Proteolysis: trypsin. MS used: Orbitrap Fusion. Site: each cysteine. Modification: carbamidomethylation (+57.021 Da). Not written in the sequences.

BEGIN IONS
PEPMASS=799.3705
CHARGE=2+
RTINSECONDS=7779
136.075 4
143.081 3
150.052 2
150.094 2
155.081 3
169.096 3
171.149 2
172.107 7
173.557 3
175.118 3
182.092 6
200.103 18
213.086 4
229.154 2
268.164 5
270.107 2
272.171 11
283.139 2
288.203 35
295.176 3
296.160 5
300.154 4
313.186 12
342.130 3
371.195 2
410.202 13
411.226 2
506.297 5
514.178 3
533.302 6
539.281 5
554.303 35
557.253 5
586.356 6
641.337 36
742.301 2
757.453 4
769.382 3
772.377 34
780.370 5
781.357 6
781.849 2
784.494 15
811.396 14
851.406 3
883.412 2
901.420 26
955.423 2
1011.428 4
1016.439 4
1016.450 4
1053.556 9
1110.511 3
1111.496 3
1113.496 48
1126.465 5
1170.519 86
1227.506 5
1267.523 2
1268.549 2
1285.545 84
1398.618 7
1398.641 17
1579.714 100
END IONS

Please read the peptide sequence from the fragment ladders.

Charge 2+ and m/z 799.3705 put the neutral mass of the precursor at 1596.726 Da.

y series, read from the C-terminus, starting from water plus a proton (19.018):
y1 175.118: +156.100 = R
y2 272.171: +97.053 = P
y? 554.303: +282.132 = unidentified residues
y? 641.337: +87.034 = S
y? 772.377: +131.040 = M
y? 901.420: +129.043 = E
y? 1016.450: +115.030 = D
y? 1113.496: +97.046 = P
y? 1170.519: +57.023 = G
y? 1285.545: +115.026 = D
y? 1398.641: +113.096 = L/I
Spacing between the final y ion and MH+: 199.09 = a gap consistent with A + Q

b-ion ladder, read starting at the N-terminus, from a single proton (1.007):
b2 200.103: +199.096 = a gap consistent with A + Q
b3 313.186: +113.083 = L/I

Together the steps give (199.096 Da)LDGPDEMS(282.132 Da)PR, with each open stretch written as its mass. I and L are not distinguished.

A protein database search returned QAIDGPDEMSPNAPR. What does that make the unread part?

199.096 = QA (calculated 199.096)
282.132 = PNA (calculated 282.133)
Whole peptide: calculated 1596.720 Da, measured 1596.726.

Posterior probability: 99%
Interpreted peaks:
y11: 1170.519
y12: 1285.545
y10: 1113.496
y6: 641.337
y5: 554.303
y7: 772.377
y8: 901.420
b2: 200.103
y13: 1398.641
b4-H2O: 410.202
b3: 313.186
y2: 272.171
a2: 172.107
b2-H2O: 182.092
y10++: 557.253
b3-NH3: 296.160
internal-PD: 213.086
y9: 1016.450
internal-AID: 300.154
y1: 175.118
internal-AP: 169.096
internal-GP: 155.081
internal-PDE: 342.130
b3-H2O: 295.176
y8-H2O: 883.412
internal-DGP: 270.107
internal-PNA: 283.139